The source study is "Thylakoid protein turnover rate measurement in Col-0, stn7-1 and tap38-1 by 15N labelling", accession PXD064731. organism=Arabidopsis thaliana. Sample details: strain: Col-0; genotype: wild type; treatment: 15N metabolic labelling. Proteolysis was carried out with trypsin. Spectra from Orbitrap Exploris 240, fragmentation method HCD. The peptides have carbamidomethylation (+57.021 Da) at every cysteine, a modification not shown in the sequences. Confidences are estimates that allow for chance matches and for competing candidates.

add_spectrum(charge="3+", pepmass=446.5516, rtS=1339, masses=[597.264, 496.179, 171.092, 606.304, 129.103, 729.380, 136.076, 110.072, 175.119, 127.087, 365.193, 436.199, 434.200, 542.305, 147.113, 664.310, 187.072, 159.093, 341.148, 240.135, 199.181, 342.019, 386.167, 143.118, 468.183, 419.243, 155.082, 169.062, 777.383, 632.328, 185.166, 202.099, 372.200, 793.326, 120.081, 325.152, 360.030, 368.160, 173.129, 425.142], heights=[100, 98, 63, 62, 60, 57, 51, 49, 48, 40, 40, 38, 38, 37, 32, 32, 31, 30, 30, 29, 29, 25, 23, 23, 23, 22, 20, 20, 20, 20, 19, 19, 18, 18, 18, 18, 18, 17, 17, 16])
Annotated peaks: H immonium = 110.072, y1-H2O = 129.103, y1 = 147.113, int PEN = 341.148, y6++ = 365.193, b4 = 425.142, a5 = 468.183, b5 = 496.179, y5 = 632.328, y6 = 729.380
Hits:
1) HDDGALPENLEK (0.90)
Calculated monoisotopic mass: 1336.6259 Da
Matched intensity: 31%
Order taken from the database: H1-G4, E8-E11